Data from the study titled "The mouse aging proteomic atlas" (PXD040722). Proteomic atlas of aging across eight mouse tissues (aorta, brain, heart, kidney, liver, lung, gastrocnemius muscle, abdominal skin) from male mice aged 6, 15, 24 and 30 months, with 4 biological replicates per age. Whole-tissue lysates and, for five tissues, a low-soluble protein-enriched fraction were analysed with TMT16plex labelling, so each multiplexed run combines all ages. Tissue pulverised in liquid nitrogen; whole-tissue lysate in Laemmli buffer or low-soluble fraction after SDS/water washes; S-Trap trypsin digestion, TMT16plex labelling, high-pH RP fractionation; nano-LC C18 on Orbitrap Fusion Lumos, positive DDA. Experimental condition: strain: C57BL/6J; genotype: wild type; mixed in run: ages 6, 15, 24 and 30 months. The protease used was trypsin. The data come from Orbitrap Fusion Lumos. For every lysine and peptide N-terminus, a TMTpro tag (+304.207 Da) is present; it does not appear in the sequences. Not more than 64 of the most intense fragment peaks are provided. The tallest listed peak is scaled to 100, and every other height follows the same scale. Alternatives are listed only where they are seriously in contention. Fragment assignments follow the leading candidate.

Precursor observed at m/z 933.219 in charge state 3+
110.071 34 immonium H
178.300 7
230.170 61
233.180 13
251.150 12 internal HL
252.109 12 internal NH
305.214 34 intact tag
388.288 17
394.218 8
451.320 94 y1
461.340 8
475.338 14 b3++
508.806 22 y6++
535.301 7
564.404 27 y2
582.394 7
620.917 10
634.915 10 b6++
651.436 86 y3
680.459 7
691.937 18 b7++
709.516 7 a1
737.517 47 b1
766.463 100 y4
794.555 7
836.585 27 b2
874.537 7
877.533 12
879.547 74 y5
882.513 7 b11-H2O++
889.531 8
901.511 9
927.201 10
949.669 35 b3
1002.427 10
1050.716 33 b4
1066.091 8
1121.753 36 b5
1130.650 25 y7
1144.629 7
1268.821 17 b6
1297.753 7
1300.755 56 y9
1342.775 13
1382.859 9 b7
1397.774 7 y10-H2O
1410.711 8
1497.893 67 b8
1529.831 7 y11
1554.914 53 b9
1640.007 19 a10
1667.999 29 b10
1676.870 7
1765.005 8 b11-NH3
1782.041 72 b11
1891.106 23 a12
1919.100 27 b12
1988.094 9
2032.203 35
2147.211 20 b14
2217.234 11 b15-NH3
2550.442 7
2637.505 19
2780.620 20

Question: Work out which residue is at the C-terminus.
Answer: K, lysine.

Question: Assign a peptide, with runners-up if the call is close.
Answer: KVITAFNDGLNHLDSLK
Estimated confidence: confident, 99%

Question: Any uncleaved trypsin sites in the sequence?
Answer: Cleavage did not occur after K1; the total is 1.

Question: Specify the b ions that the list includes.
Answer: b1, b2, b3, b4, b5, b6, b7, b8, b9, b10, b11, b12 and b14.